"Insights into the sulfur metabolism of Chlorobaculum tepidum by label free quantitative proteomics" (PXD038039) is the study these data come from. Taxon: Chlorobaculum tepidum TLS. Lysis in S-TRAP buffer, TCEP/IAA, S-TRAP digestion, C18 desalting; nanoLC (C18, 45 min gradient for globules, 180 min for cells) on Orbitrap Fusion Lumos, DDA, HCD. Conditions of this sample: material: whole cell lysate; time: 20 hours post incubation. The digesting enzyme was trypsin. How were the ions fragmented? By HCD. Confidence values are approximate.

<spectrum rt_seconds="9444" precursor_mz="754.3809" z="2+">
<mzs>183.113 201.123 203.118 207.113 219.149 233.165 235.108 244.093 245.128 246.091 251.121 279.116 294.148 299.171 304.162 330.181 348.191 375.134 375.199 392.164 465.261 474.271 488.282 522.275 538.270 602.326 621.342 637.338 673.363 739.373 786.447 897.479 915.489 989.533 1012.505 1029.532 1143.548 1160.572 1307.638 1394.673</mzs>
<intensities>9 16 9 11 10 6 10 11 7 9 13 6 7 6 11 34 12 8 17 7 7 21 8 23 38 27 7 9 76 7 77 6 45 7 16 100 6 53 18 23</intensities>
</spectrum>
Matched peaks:
- 183.113: b2-H2O
- 201.123: b2
- 207.113: internal-SF-CO
- 235.108: internal-SF
- 244.093: internal-NE
- 246.091: internal-MN
- 251.121: internal-FM-CO
- 279.116: internal-FM
- 299.171: internal-IAN
- 304.162: y2
- 330.181: b3-H2O
- 348.191: b3
- 375.134: internal-MNE
- 375.199: y3
- 488.282: y4
- 602.326: y5
- 673.363: y6
- 786.447: y7
- 897.479: y8-H2O
- 915.489: y8
- 1012.505: y9-NH3
- 1029.532: y9
- 1143.548: y10-NH3
- 1160.572: y10
- 1307.638: y11
- 1394.673: y12
Proposed peptide: ISFMNEIANIAER (99%)
PTMs: none | Formula: C65H106N18O21S | Precursor error: -1.9 ppm | Explained intensity: 79% | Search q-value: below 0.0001 | Species: Chlorobaculum tepidum